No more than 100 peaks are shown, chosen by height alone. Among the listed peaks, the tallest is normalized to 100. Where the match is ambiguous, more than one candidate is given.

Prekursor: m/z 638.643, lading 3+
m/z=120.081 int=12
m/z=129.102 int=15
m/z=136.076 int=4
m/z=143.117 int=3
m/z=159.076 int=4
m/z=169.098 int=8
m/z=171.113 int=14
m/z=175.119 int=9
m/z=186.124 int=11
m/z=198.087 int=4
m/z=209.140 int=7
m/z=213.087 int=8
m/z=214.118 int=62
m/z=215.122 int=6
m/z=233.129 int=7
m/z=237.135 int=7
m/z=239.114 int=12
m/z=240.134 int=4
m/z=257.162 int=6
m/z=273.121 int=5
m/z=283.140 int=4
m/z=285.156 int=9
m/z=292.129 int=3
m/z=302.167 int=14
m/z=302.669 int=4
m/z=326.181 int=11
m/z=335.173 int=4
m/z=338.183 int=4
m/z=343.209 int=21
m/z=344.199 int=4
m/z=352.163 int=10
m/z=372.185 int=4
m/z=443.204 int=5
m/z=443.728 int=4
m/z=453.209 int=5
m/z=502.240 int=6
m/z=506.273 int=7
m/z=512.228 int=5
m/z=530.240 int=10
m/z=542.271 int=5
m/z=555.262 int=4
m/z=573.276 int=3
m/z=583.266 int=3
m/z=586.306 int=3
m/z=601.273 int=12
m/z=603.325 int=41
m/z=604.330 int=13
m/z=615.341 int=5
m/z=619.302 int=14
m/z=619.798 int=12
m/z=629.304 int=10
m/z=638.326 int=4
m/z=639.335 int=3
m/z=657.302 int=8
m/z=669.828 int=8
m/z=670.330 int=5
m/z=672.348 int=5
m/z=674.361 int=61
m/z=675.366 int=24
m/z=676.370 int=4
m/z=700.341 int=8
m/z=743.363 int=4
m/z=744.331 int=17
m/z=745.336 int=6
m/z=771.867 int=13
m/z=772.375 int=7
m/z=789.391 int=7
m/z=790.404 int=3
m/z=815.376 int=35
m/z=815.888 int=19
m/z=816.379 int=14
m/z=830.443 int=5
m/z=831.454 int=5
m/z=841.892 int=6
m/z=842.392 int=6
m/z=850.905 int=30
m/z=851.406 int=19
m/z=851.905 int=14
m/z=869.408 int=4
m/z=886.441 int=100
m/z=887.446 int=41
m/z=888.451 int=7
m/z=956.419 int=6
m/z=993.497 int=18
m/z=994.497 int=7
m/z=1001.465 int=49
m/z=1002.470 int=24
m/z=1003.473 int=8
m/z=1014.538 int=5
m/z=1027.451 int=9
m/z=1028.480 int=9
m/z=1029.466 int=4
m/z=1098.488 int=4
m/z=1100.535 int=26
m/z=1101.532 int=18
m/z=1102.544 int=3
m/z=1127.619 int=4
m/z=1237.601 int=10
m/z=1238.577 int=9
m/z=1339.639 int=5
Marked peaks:
y1 175.12
y3 343.21
y4 506.27
y5 603.33
y5^2 302.17
y6 674.36
y7 789.39
y8 886.44
y8^2 443.73
y9 1001.47
y10 1100.54
y11 1237.60
y11^2 619.30
y12^2 669.83
y13^2 743.36
y14^2 771.87
y15^2 815.38
y16^2 850.91
b3 214.12
b4 285.16
b5 372.19
b11 1028.48
y3-17 326.18
y5-17 586.31
y8-17 869.41
y16-18^2 841.89
a3 186.12
a4 257.16
internal VA-28 143.12
internal AS 159.08
internal AP 169.10
internal VA 171.11
internal HV-28 209.14
internal DP 213.09
internal HV 237.14
internal TH 239.11
internal SGF 292.13
internal THV 338.18
internal HVD 352.16
internal GFTH 443.20
internal THVD 453.21
immonium F 120.08
immonium Y 136.08
b3 iso1 215.12
y5^2 iso1 302.67
y5 iso1 604.33
y11^2 iso1 619.80
y12^2 iso1 670.33
y6 iso1 675.37
y6 iso2 676.37
y14^2 iso1 772.38
y16-18^2 iso1 842.39
y16^2 iso1 851.41
y16^2 iso2 851.91
y8 iso1 887.45
y8 iso2 888.45
y9 iso1 1002.47
y9 iso2 1003.47
y10 iso1 1101.53
y10 iso2 1102.54
Peptide: GGVASGFTHVDPDAPYPAR 99%
Chemical formula: C85H124N24O27; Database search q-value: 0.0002; Order taken from the database: G1-V3, P17-A18

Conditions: Proteins were cut into peptides with trypsin. The measurements were made on Q Exactive HF.